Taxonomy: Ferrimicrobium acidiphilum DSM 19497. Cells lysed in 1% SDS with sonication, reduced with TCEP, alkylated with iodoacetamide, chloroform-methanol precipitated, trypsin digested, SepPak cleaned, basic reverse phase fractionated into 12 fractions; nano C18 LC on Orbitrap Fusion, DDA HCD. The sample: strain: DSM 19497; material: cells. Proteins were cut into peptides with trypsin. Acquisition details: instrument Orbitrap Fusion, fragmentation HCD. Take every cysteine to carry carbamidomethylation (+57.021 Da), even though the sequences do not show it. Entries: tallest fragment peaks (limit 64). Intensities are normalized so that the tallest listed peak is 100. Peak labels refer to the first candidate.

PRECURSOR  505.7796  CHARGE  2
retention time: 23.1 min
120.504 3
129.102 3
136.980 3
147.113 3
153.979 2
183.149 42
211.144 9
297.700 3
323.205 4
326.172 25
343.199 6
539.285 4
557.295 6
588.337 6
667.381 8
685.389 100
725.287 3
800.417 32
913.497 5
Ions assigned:
y1 +K 147.113
y5 588.337
y6 +P 685.389
y6^2 343.199
y7 +D 800.417
y8 +I 913.497
b2 +PI 211.144
b3 +D 326.172
y1-18 129.102
y6-18 667.381
a2 183.149
int. PPKSE 539.285
Match: PIDPPKSEK (confident)
PTMs: none
Elemental formula: C45H75N11O15
Theoretical neutral mass: 1009.5444 Da
Explained intensity: 91%
Bond coverage: 5 of 8
Protein match: Cytochrome c oxidase subunit 1 (ctaD2, A0A0D8FS82)
Residues: 101-109
Organism: Ferrimicrobium acidiphilum